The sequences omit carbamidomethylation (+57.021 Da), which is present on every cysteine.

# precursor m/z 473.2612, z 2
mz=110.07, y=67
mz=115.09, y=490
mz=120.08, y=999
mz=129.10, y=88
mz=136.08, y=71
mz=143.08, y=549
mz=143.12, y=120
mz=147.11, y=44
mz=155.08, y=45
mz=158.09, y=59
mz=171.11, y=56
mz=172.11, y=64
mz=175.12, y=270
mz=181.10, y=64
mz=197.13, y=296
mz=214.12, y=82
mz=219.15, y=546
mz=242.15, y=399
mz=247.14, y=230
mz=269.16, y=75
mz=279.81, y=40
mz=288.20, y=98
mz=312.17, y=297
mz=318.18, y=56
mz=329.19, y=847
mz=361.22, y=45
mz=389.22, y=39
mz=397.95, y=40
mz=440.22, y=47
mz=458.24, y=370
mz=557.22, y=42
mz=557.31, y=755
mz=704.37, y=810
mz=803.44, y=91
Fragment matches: y1 = 175.12, y3 = 329.19, y4 = 458.24, y5 = 557.31, y6 = 704.37, y7 = 803.44, b2 = 143.08, b3 = 242.15, b4 = 389.22, y1-NH3 = 158.09, y3-NH3 = 312.17, y4-H2O = 440.22, a2 = 115.09, a4 = 361.22, int. AV-CO = 143.12, int. PG = 155.08, int. AV = 171.11, int. VF-CO = 219.15, int. VF = 247.14, int. AVF = 318.18, Imm-F = 120.08
What it could be:
1. AAVFVEPGR (prob. 0.99)
Modifications: none; Formula: C43H68N12O12; Theoretical neutral mass: 944.5080 Da; Precursor mass error: -0.1 ppm; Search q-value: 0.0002; Species: Cupriavidus necator

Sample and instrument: Species: Cupriavidus necator H16. Experimental condition: strain: Re2058/pCB113 (derived from H16); material: promoter pull-down eluate from crude protein extract; medium: mineral salts medium with canola oil and urea; treatment: promoter DNA pull-down. Proteolysis was carried out with trypsin. Mass spectrometer: Q Exactive HF. Charge deconvolution was applied to those fragments whose charge was readable.